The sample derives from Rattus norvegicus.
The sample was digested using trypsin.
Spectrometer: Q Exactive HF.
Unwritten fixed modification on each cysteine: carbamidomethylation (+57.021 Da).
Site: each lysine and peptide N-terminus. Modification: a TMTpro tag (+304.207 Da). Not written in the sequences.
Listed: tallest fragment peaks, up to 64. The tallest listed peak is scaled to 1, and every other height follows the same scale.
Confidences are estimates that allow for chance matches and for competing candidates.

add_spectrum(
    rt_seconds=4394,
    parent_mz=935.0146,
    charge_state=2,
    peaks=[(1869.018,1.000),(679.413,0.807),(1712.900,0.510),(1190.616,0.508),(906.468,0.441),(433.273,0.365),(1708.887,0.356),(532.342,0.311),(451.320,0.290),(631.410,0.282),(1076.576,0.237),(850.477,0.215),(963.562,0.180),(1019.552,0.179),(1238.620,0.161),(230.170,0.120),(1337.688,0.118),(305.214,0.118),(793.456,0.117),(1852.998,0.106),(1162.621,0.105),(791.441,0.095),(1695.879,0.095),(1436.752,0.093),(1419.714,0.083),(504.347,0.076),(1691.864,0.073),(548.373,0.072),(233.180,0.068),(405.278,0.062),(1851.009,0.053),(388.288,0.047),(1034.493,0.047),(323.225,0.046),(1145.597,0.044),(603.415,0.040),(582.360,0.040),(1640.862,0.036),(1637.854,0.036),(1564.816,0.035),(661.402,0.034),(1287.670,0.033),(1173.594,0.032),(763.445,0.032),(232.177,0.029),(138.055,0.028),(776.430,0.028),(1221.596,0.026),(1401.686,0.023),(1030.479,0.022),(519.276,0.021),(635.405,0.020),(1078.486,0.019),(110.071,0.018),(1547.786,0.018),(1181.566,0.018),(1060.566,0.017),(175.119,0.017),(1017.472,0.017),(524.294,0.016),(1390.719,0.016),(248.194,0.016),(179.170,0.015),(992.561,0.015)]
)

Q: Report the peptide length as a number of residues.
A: The peptide is 11 residues long.

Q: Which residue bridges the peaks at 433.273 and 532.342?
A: A residue mass of 99.068, that of valine (V), matches the observed gap of 99.069.

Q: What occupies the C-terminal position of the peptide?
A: Lysine, written K.

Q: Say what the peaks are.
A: 451.320 (y1); 582.360 (y2); 679.413 (y3); 793.456 (y4); 850.477 (y5); 963.562 (y6); 1238.620 (y8); 1337.688 (y9); 1436.752 (y10); 433.273 (b1); 532.342 (b2); 631.410 (b3); 791.441 (b4); 906.468 (b5); 1019.552 (b6); 1076.576 (b7); 1190.616 (b8); 1287.670 (b9); 661.402 (y3-H2O); 776.430 (y4-NH3); 1221.596 (y8-NH3); 1173.594 (b8-NH3); 1401.686 (b10-NH3); 405.278 (a1); 504.347 (a2); 603.415 (a3); 763.445 (a4); 1162.621 (a8); 1869.018 (precursor); 305.214 (tag ion)

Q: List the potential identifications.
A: QVVCDLGNPMK
Match confidence: 0.99

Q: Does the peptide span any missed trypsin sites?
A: Zero missed sites.

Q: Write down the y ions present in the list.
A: y1, y2, y3, y4, y5, y6, y8, y9 and y10.

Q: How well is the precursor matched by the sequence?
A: The calculated value is m/z 935.0145, and the resulting error is +0.1 ppm.